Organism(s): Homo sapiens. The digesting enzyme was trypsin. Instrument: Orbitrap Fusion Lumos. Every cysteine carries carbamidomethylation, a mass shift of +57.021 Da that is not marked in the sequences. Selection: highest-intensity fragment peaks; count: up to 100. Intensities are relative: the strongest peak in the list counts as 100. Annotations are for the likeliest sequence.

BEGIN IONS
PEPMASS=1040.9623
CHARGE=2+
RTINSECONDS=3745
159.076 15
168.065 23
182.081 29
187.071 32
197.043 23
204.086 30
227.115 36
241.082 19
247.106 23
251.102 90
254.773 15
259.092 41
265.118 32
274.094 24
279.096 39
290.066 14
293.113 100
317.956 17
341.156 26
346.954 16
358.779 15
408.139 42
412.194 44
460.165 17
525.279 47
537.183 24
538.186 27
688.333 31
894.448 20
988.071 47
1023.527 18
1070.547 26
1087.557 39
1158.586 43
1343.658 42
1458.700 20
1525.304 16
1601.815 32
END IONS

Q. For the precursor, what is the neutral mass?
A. The calculation (m/z − 1.00728) × 2 returns 2079.910 Da.

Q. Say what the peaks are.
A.
- 227.115: y2
- 341.156: y3
- 412.194: y4
- 525.279: y5
- 688.333: y6
- 1087.557: y10
- 1158.586: y11
- 1343.658: y14
- 1458.700: y15
- 293.113: b2
- 265.118: a2
- 159.076: EG-CO internal
- 187.071: EG internal

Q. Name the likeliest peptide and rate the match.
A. YEGSGEDGGAAAQSLYIANHA
Probability correct: 0.99

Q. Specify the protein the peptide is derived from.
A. Fructose-bisphosphate aldolase C (ALDOC, P09972), residues 343 to 363.

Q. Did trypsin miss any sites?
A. No.